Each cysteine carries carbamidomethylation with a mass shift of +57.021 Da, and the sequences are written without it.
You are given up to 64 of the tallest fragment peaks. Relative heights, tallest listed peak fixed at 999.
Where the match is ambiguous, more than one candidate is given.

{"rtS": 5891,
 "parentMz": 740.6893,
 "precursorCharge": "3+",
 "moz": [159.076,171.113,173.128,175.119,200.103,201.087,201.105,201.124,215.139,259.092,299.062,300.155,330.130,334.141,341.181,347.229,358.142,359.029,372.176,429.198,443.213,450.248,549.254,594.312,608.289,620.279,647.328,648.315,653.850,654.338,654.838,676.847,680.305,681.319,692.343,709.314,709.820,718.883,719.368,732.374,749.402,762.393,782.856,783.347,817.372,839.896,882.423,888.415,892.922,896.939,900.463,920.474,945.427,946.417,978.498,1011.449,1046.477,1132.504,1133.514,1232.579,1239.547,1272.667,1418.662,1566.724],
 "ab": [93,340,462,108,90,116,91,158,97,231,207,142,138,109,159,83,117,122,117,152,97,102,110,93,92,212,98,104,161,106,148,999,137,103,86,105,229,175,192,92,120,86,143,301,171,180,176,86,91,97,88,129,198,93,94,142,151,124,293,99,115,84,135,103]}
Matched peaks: b2 171.113, y14²⁺ 783.347, y10 1133.514, y13²⁺ 709.820, y8 945.427, y15²⁺ 839.896, y6 817.372, b4 429.198, y9 1046.477, b3 300.155, internal-AEE 330.130, y5 680.305, internal-EEI 372.176, internal-FGE 334.141, y1 175.119, y12²⁺ 681.319, y3 450.248, y11 1232.579, internal-AEEI 443.213
Suggested sequence: VAEEIIFGEVSTGAHN(deam)DFQR
Confidence: 0.95
Chemical formula: C97H146N26O34 | Theoretical neutral mass: 2219.0495 Da | Precursor error: -1.5 ppm | Explained intensity: 32% | Backbone bonds with an ion: 15 of 19 | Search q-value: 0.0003 | Measured neutral mass: 2219.046 Da

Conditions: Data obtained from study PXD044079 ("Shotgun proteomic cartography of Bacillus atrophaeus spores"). Taxonomy: Bacillus atrophaeus ATCC 9372. enzyme=trypsin. The experiment used Q Exactive HF as its mass spectrometer.